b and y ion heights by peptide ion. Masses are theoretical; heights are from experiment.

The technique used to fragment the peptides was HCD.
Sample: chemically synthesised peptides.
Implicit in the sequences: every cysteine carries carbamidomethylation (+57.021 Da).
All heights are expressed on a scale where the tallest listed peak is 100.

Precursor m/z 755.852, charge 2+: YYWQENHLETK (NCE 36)
<147.113, 58> "y1"
<248.160, 100> "y2"
<327.134, 69> "b2"
<377.203, 26> "y3"
<490.287, 51> "y4"
<592.788, 9> "y9 2+"
<627.346, 54> "y5"
<741.389, 34> "y6"
<870.432, 76> "y7"
<998.490, 62> "y8"
<1184.569, 67> "y9"

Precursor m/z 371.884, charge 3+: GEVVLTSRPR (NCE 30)
<175.119, 31> "y1"
<187.071, 28> "b2"
<272.172, 13> "y2"
<286.140, 2> "b3"
<308.680, 14> "y5 2+"
<365.222, 53> "y6 2+"
<414.756, 100> "y7 2+"
<464.290, 94> "y8 2+"
<515.305, 6> "y4"
<616.353, 18> "y5"
<729.437, 15> "y6"

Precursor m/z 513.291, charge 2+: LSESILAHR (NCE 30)
<175.119, 25> "y1"
<201.123, 36> "b2"
<248.653, 2> "y4 2+"
<305.195, 4> "y5 2+"
<312.178, 12> "y2"
<330.166, 9> "b3"
<348.711, 11> "y6 2+"
<383.215, 61> "y3"
<413.233, 20> "y7 2+"
<417.198, 15> "b4"
<456.749, 51> "y8 2+"
<496.299, 100> "y4"
<530.282, 5> "b5"
<609.383, 39> "y5"
<696.415, 97> "y6"
<825.458, 77> "y7"
<851.462, 4> "b8"
<912.490, 71> "y8"

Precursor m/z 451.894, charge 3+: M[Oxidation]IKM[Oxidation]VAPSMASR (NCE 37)
<175.119, 79> "y1"
<195.114, 3> "b3 2+"
<261.127, 7> "b2"
<262.151, 4> "y2"
<268.632, 12> "b4 2+"
<324.660, 6> "y6 2+"
<333.188, 9> "y3"
<389.222, 15> "b3"
<464.229, 14> "y4"
<536.257, 22> "b4"
<546.766, 4> "b10 2+"
<547.278, 5> "y10 2+"
<551.261, 34> "y5"
<590.282, 7> "b11 2+"
<635.326, 18> "b5"
<648.313, 100> "y6"
<719.350, 2> "y7"
<818.419, 3> "y8"

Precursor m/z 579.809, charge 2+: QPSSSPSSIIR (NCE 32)
<175.119, 17> "y1"
<226.119, 2> "b2"
<288.203, 6> "y2"
<336.706, 14> "y6 2+"
<380.222, 3> "y7 2+"
<401.287, 3> "y3"
<488.319, 5> "y4"
<515.780, 6> "y10 2+"
<575.351, 9> "y5"
<672.404, 100> "y6"
<759.436, 29> "y7"
<846.468, 11> "y8"
<933.500, 44> "y9"

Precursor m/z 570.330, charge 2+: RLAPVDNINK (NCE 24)
<147.113, 27> "y1"
<261.156, 71> "y2"
<270.192, 3> "b2"
<341.230, 20> "b3"
<374.240, 8> "y3"
<383.714, 4> "b7 2+"
<440.256, 10> "b8 2+"
<488.283, 64> "y4"
<537.351, 17> "b5"
<603.310, 6> "y5"
<652.378, 85> "b6"
<766.421, 63> "b7"
<799.431, 11> "y7"
<879.505, 100> "b8"
<983.552, 6> "y9"
<993.548, 50> "b9"

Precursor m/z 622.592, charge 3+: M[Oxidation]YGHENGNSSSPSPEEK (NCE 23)
<147.113, 2> "y1"
<276.155, 3> "y2"
<311.106, 2> "b2"
<343.671, 38> "y6 2+"
<374.640, 1> "b6 2+"
<387.187, 20> "y7 2+"
<403.150, 2> "b7 2+"
<430.703, 3> "y8 2+"
<460.172, 23> "b8 2+"
<474.219, 3> "y9 2+"
<502.251, 8> "y4"
<503.688, 39> "b9 2+"
<505.186, 1> "b4"
<531.241, 1> "y10 2+"
<547.204, 11> "b10 2+"
<589.283, 6> "y5"
<590.720, 15> "b11 2+"
<634.229, 1> "b5"
<682.762, 2> "b13 2+"
<686.336, 100> "y6"
<748.272, 2> "b6"
<773.368, 39> "y7"
<778.335, 5> "y15 2+"
<795.810, 1> "b15 2+"
<805.293, 3> "b7"
<859.866, 1> "y16 2+"
<860.400, 25> "y8"
<919.336, 9> "b8"
<947.432, 12> "y9"
<1006.368, 5> "b9"
<1093.400, 4> "b10"
<1180.432, 7> "b11"

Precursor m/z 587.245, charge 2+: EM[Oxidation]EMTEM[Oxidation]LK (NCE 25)
<147.113, 41> "y1"
<260.197, 10> "y2"
<277.085, 15> "b2"
<407.232, 10> "y3"
<536.275, 32> "y4"
<637.323, 100> "y5"
<768.363, 38> "y6"
<897.406, 89> "y7"